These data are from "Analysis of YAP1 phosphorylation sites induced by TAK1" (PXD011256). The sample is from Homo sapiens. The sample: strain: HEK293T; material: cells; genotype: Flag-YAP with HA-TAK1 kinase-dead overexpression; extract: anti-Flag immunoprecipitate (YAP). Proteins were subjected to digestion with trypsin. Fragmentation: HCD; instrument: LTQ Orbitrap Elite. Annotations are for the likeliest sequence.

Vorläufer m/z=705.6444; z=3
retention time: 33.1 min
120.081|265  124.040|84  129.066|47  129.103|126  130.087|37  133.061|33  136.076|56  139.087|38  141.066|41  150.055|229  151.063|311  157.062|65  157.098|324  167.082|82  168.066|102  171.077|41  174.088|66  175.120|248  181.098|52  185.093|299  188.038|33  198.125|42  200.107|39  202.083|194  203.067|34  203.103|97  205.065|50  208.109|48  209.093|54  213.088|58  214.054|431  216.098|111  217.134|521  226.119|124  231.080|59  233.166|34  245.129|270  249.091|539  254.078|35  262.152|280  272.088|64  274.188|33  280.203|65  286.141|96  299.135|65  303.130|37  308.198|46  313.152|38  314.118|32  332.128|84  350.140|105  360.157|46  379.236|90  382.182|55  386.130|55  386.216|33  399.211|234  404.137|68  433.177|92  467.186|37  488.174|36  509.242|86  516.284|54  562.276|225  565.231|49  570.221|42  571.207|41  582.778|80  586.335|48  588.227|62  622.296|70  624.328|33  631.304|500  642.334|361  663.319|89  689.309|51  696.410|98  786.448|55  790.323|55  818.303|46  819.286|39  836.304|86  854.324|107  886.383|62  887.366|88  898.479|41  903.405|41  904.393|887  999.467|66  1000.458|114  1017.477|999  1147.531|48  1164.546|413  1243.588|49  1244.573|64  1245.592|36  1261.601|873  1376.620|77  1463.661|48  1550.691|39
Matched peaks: {"175.120": "y1", "262.152": "y2", "399.211": "y3", "200.107": "y3 2+", "562.276": "y4", "663.319": "y5", "904.393": "y8", "1017.477": "y9", "509.242": "y9 2+", "1164.546": "y10", "582.778": "y10 2+", "1261.601": "y11", "631.304": "y11 2+", "1376.620": "y12", "1463.661": "y13", "1550.691": "y14", "249.091": "b2", "350.140": "b3", "565.231": "b5", "854.324": "b8", "382.182": "y3-NH3", "886.383": "y8-H2O", "887.366": "y8-NH3", "999.467": "y9-H2O", "1000.458": "y9-NH3", "1147.531": "y10-NH3", "1243.588": "y11-H2O", "1244.573": "y11-NH3", "622.296": "y11-H2O 2+", "185.093": "b2-CH4SO", "231.080": "b2-H2O", "286.141": "b3-CH4SO", "332.128": "b3-H2O", "433.177": "b4-H2O", "790.323": "b8-CH4SO", "836.304": "b8-H2O", "174.088": "int. NS-CO", "202.083": "int. NS", "203.067": "int. SD", "203.103": "int. TT", "213.088": "int. DP", "216.098": "int. TN", "217.134": "int. PF-CO", "245.129": "int. PF", "303.130": "int. TNS", "360.157": "int. DPF", "120.081": "immonium F", "136.076": "immonium Y"}
Top hit: TM[Oxidation]TTNSSDPFLN[Ammonia-loss]SGTYHSR
P(correct): 70%
Observed mass: 2113.911 Da